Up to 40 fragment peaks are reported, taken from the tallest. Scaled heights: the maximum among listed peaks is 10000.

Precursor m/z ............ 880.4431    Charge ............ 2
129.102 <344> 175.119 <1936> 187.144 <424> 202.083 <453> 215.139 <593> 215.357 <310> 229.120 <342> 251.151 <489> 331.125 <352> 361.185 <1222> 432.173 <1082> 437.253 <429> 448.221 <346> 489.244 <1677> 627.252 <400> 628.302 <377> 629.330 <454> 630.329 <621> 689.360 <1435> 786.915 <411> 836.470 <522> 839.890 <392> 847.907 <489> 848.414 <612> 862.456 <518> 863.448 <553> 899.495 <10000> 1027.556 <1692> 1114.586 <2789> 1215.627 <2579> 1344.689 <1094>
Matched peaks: 175.119: y1 +R | 361.185: y3 +GE | 489.244: y4 +Q | 689.360: y6 +SI | 899.495: y8 +PL | 1027.556: y9 +Q | 1114.586: y10 +S | 1215.627: y11 +T | 1344.689: y12 +E | 215.139: b2 +LT | 628.302: b6-H2O | 187.144: a2 | 202.083: internal SN | 331.125: internal SNE | 432.173: internal TSNE
Rank 1: LTSNETSQPLSIQGER
Match probability: 99%
Mods: none
Source protein: Cytochrome c domain-containing protein (MXAN_1332, Q1DCN4)
Location: 106-121
Taxon: Myxococcus xanthus
Precursor neutral mass: 1758.872 Da

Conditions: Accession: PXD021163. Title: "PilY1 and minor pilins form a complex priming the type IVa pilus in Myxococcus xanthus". Sample origin: Myxococcus xanthus DK 1622. Sample conditions: strain: DK1622 derivative. Proteolysis was carried out with trypsin. Instrument used: Q Exactive.